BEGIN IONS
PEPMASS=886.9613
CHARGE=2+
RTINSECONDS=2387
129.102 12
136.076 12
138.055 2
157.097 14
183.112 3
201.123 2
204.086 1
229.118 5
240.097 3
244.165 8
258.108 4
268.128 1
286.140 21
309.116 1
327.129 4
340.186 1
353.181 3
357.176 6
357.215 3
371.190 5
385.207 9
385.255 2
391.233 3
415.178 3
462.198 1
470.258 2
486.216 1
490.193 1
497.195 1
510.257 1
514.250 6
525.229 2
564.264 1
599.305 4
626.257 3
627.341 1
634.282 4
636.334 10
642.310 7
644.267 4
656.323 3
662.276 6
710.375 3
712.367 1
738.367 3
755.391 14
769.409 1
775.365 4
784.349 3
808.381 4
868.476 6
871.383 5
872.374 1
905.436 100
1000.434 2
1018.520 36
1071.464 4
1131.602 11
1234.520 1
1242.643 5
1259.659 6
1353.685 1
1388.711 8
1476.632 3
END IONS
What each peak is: 244.165 is y2 +PK, 391.233 is y3 +F, 636.334 is y6 +GST, 808.381 is y8 +GD, 905.436 is y9 +P, 1018.520 is y10 +I, 1131.602 is y11 +I, 1259.659 is y12 +Q, 1388.711 is y13 +E, 157.097 is b2 +GV, 286.140 is b3 +E, 385.207 is b4 +V, 514.250 is b5 +E, 642.310 is b6 +Q, 755.391 is b7 +I, 868.476 is b8 +I, 1242.643 is y12-NH3, 268.128 is b3-H2O, 738.367 is b7-NH3, 129.102 is a2, 357.215 is a4, 201.123 is internal-VE-CO, 229.118 is internal-VE, 240.097 is internal-EQ-H2O, 258.108 is internal-EQ, 327.129 is internal-PGDG, 353.181 is internal-EQI-H2O, 357.176 is internal-VEQ, 371.190 is internal-EQI, 470.258 is internal-VEQI, 486.216 is internal-EVEQ
Best hit: GVEVEQIIPGDGSTFPK
Match confidence: almost certain, 99%
Mods: none
Formula: C79H125N19O27
Monoisotopic mass: 1771.8992 Da
Precursor error: +5.0 ppm
Intensity explained: 78%
Cleavages seen: 11 of 16
Protein: peptidylprolyl isomerase (NEZAVI_LOCUS4602, A0A9P0E877)
Observed mass: 1771.908 Da

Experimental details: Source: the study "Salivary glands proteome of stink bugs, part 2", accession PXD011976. Taxon: Nezara viridula. Recorded for this sample: material: salivary glands; sex and stage: mature female; extract: soluble protein extract, trypsin digest. The digesting enzyme was trypsin. Analysis was carried out on Q Exactive Plus.